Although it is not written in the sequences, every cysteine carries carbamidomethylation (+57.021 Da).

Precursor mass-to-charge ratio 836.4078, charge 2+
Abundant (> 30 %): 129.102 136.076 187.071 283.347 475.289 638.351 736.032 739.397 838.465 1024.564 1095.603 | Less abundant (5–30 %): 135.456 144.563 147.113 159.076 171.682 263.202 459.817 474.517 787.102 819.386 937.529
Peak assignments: 147.113: y1, 475.289: y4, 638.351: y5, 739.397: y6, 838.465: y7, 937.529: y8, 1024.564: y9, 1095.603: y10, 187.071: b2, 129.102: y1-H2O, 159.076: a2, 136.076: immonium Y
Best hit: GETSDSASVVTYSQLK
Match probability: 0.99
Other possibilities: none
Modified residues: none; Elemental formula: C70H114N18O29; Calculated mass: 1670.7999 Da; Bonds covered: 9 of 15; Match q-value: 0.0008; Species: Dicentrarchus labrax; Cleavage: one end was not made by the enzyme; Residues the ladder does not order: G1-E2, T3-S6, S13-L15

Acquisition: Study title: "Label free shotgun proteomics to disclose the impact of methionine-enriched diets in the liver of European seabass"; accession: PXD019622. Source species: Dicentrarchus labrax. The sample: material: liver; time: 85 days of feeding. The proteins underwent trypsin digestion. The instrument used was Q Exactive.